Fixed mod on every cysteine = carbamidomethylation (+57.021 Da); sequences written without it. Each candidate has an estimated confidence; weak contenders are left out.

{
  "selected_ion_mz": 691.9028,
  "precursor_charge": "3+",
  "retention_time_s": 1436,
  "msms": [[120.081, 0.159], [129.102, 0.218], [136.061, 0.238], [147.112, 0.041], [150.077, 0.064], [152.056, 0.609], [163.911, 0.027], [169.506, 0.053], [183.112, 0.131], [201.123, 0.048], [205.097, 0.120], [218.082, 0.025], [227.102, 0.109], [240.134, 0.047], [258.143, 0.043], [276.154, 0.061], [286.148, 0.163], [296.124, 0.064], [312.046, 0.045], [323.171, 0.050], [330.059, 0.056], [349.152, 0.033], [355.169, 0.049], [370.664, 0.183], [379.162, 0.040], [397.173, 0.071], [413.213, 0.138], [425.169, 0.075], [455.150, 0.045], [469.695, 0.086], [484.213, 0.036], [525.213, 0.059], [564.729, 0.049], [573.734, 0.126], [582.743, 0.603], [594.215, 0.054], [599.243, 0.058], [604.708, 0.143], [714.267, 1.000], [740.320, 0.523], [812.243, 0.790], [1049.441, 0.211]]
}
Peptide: RES(+79.97)EDDPES(+79.97)EPDDHEK, very high
Elemental formula: C75H114N22O43P2
Error: -0.9 ppm
Matched intensity: 62%
Bonds covered: 7 of 15
Species: Homo sapiens
Precursor neutral mass: 2072.687 Da
Peak annotations:
y1-H2O	129.102
y1	147.112
int PE	227.102
y2-H2O	258.143
y2	276.154
b2	286.148
b3-H3PO4	355.169
y6 2+	370.664
y3	413.213
b7 2+	455.150
y8-H3PO4 2+	469.695
b4-H3PO4	484.213
y10-H3PO4 2+	582.743
int PDDHE	594.215
b5-H3PO4	599.243
b6-H3PO4	714.267
y6	740.320
b6	812.243

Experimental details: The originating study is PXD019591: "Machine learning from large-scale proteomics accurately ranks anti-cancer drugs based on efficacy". Biological source: Homo sapiens. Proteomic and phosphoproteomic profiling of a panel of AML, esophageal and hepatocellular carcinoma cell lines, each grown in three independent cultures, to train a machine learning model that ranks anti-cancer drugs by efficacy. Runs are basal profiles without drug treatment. Sample conditions: material: cancer cell line. Digest: trypsin. Acquisition was done on Q Exactive Plus.